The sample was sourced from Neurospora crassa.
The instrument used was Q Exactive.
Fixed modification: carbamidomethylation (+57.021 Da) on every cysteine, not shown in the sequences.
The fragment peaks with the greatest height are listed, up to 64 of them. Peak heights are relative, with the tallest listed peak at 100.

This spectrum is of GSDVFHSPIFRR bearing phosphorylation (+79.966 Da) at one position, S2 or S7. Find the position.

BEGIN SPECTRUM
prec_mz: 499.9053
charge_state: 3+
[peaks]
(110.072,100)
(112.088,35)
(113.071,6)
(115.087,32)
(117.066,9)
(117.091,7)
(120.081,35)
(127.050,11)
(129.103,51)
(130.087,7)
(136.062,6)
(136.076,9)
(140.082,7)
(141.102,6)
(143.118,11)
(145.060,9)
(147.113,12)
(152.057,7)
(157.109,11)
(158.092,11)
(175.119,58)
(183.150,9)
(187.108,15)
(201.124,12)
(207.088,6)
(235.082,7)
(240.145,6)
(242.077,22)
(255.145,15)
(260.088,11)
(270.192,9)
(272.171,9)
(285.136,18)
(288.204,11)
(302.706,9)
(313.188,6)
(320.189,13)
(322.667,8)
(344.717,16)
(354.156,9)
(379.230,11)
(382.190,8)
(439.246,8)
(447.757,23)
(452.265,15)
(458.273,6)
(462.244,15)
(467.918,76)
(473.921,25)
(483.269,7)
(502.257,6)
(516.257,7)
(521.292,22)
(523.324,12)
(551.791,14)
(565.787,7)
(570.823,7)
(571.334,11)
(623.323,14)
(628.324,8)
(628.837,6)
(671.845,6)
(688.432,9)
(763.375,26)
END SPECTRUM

Take b2 at 145.060 and b3 at 260.088: this evidence fits S7 and not S2. The position is S7, as in GSDVFHS(+79.97)PIFRR.

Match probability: 99%
Peak identities: 110.072 imm. H | 112.088 imm. R-NH3 | 117.066 a2 | 120.081 imm. F | 127.050 b2-H2O | 145.060 b2 | 157.109 y1-H2O | 158.092 y1-NH3 | 175.119 y1 | 242.077 b3-H2O | 260.088 b3 | 344.717 y5++ | 379.230 y6-H3PO4++ | 447.757 y7-H3PO4++ | 521.292 y8-H3PO4++ | 570.823 y9-H3PO4++ | 688.432 y5